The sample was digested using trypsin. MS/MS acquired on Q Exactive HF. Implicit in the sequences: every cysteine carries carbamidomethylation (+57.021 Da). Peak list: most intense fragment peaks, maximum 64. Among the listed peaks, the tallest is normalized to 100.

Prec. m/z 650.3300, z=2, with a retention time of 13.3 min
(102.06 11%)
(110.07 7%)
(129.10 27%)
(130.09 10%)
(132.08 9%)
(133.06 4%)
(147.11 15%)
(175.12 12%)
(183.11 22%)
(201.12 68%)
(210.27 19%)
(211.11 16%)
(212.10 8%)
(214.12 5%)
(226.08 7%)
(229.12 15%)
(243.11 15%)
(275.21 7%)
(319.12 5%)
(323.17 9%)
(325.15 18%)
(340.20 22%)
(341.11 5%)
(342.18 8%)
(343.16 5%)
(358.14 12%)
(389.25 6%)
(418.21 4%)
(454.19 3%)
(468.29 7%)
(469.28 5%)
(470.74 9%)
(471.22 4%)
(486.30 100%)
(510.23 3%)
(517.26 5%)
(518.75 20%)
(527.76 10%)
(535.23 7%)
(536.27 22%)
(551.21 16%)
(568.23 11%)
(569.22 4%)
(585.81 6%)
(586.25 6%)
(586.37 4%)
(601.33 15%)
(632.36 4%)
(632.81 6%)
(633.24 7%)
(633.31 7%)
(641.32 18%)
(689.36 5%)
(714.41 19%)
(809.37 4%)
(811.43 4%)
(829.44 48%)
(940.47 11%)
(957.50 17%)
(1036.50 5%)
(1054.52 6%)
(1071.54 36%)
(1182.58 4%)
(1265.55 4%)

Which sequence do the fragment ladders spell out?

Precursor: m/z 650.3300; charge: 2+; neutral mass: 1298.645 Da.

Reading the y ions from the C-terminus, with water plus a proton (19.018) as the start:
y1 147.11: +128.09 = K
y2 275.21: +128.10 = K
y3 389.25: +114.04 = N
y4 486.30: +97.05 = P
y5 601.33: +115.03 = D
y6 714.41: +113.08 = L/I
y7 829.44: +115.03 = D
y8 957.50: +128.06 = Q
y9 1071.54: +114.04 = N
From the end of the y ladder to the whole peptide (MH+): 228.11 = a gap that fits D + L/I, or E + V, or M + P (order open)

b series, read from the N-terminus, beginning at a proton (1.007):
b2 229.12: +228.11 = a gap that fits D + L/I, or E + V, or M + P (order open)
b3 343.16: +114.04 = N
b4 471.22: +128.06 = Q
b5 586.25: +115.03 = D

These singly charged ions give only part of the sequence: [228.11 Da]NQDLDPNKK. L stands for leucine or isoleucine, which have the same mass.

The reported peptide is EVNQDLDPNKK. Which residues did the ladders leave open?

EV weighs 228.111, for the gap of 228.11.
Total: 1298.647 Da calculated, 1298.645 Da from the precursor.

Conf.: 99%
Annotation: y1 at 147.11 | y2 at 275.21 | y3 at 389.25 | y4 at 486.30 | y5 at 601.33 | y6 at 714.41 | y7 at 829.44 | y8 at 957.50 | y9 at 1071.54 | y9²⁺ at 536.27 | y10²⁺ at 585.81 | b2 at 229.12 | b3 at 343.16 | b4 at 471.22 | b5 at 586.25 | y1-H2O at 129.10 | y1-NH3 at 130.09 | y4-H2O at 468.29 | y4-NH3 at 469.28 | y7-H2O at 811.43 | y8-NH3 at 940.47 | y8-NH3²⁺ at 470.74 | y9-NH3 at 1054.52 | y9-NH3²⁺ at 527.76 | b2-H2O at 211.11 | b3-H2O at 325.15 | b4-NH3 at 454.19 | b5-H2O at 568.23 | b5-NH3 at 569.22 | a1 at 102.06 | a2 at 201.12 | precursor-H2O²⁺ at 641.32 | internal-PN at 212.10 | internal-VN at 214.12 | internal-NQ at 243.11 | internal-PNK at 340.20 | internal-VNQ at 342.18 | internal-NQD at 358.14